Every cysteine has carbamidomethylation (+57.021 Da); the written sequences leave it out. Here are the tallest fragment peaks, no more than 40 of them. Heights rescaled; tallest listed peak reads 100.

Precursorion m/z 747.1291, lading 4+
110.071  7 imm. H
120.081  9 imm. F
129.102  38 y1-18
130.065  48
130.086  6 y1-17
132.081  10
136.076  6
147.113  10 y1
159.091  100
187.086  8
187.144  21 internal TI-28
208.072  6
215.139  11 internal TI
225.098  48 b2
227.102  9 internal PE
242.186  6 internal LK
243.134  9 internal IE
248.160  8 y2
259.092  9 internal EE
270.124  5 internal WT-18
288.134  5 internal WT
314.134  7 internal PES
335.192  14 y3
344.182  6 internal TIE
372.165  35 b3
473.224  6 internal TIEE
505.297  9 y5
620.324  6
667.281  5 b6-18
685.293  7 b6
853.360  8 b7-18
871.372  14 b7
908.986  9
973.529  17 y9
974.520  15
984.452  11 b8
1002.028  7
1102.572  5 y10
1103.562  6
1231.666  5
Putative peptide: SHFPESWLWTIEELKEPEKNGISTK
Confidence in the match: 0.90
PTMs: none
Molecular formula: C137H205N33O42
Calculated monoisotopic mass: 2984.4920 Da
Mass error: -1.6 ppm
Explained intensity: 60%
Cleavages seen: 11 of 24
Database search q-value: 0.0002
Protein match: Complement C3 (C3, P01026)
Taxon: Rattus norvegicus
Measured neutral mass: 2984.487 Da
Order not shown by the fragments: S1-H2, P4-S6, W9-K15, P17-N20, G21-I22

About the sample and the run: Sample from Rattus norvegicus. Experimental condition: method: nanoLC-MS/MS, data-dependent acquisition, label-free. Protease for the digest: trypsin.